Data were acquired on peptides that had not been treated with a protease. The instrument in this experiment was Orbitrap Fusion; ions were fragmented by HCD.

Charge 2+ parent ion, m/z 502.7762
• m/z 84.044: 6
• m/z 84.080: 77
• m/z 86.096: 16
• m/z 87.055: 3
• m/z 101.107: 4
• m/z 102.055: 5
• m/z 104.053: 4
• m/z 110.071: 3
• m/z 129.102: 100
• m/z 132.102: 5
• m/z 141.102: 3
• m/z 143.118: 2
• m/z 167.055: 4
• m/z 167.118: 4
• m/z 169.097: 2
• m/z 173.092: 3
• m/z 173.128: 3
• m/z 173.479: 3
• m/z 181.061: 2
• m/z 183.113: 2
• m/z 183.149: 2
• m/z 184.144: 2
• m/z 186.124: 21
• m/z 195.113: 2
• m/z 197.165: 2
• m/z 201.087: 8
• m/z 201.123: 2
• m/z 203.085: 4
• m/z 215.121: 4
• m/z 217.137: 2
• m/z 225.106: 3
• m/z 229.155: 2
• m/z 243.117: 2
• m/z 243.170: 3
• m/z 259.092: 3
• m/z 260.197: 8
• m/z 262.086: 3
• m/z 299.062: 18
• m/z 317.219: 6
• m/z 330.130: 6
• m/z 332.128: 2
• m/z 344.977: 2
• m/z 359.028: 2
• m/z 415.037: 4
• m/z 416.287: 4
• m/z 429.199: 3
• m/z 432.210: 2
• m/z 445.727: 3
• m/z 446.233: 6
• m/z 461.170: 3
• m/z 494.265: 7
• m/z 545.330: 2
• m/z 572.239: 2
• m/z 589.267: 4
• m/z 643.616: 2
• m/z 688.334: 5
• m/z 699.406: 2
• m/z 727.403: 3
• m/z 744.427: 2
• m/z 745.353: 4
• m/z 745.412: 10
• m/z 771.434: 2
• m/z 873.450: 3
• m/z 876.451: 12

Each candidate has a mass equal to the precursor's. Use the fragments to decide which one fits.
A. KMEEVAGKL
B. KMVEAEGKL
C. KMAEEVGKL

C = KMAEEVGKL. Looking at matched b and y ions, we get 8 for A, 8 for B and 11 for C.

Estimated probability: 99%
Assignments: imm(E-H2O) at 84.044; imm(K-NH3) at 84.080; imm(L/I) at 86.096; a1+ at 101.107; imm(E) at 102.055; imm(M) at 104.053; y1+ at 132.102; b2-NH3+ at 243.117; y2-NH3+ at 243.170; y2+ at 260.197; y3+ at 317.219; int AEE at 330.130; int MAE at 332.128; y4+ at 416.287; int AEEV at 429.199; int MAEE at 461.170; precursor-NH3++ at 494.265; y5+ at 545.330; b5-NH3+ at 572.239; b5+ at 589.267; b6+ at 688.334; y7-H2O+ at 727.403; b7+ at 745.353; y7+ at 745.412; b8+ at 873.450; y8+ at 876.451